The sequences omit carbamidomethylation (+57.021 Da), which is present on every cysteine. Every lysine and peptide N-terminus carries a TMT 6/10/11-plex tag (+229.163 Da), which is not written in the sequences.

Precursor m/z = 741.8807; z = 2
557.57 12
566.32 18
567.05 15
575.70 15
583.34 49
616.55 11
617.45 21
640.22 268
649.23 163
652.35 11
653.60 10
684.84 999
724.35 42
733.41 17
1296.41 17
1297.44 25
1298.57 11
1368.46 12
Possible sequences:
1. M[Oxidation]YIFFTTFAP, probability 60%
2. none of these, probability 40%
Measured neutral mass: 1481.747 Da
Fragment assignments: nothing assigned

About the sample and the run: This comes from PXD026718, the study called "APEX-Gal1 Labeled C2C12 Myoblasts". Organism: Mus musculus. Recorded for this sample: strain: C2C12; material: myoblast cells; treatment: APEX-galectin-1 proximity labeling; extract: streptavidin enrichment of biotinylated proteins. For digestion, trypsin was used. How were the spectra acquired? On Orbitrap Fusion, using CID. MS2 resolution: low (0.5 m/z tolerance).